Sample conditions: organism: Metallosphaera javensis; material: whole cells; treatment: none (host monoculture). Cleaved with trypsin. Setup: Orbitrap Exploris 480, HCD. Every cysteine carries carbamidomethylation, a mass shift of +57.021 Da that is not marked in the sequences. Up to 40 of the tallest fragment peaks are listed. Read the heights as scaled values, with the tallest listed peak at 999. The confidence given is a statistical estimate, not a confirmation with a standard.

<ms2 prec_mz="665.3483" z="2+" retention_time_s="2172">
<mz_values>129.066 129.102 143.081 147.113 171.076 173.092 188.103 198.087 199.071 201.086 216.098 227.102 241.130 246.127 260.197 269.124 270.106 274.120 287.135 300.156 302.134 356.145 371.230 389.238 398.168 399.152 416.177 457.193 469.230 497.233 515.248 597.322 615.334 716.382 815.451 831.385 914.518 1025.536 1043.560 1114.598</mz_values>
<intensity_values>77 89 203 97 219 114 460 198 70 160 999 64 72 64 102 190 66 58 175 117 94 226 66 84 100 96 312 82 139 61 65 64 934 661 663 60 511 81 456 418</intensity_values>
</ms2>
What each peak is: [(129.10, "y1-H2O"), (147.11, "y1"), (173.09, "TA internal"), (188.10, "a2"), (198.09, "b2-H2O"), (199.07, "b2-NH3"), (201.09, "AE internal"), (216.10, "b2"), (227.10, "PE internal"), (260.20, "y2"), (269.12, "b3-H2O"), (270.11, "b3-NH3"), (287.14, "b3"), (300.16, "AEV internal"), (302.13, "TAE internal"), (356.15, "PEE internal"), (371.23, "y3-H2O"), (389.24, "y3"), (398.17, "b4-H2O"), (399.15, "b4-NH3"), (416.18, "b4"), (457.19, "TPEE internal"), (469.23, "PEEL internal"), (497.23, "b5-H2O"), (515.25, "b5"), (597.32, "y5-H2O"), (615.33, "y5"), (716.38, "y6"), (815.45, "y7"), (914.52, "y8"), (1043.56, "y9"), (1114.60, "y10")]
Interpretation: NTAEVVTPEELK
Certainty: 0.99
Runners-up: none found
Mass error: -0.2 ppm; Explained intensity: 90%; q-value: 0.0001; Precursor neutral mass: 1328.682 Da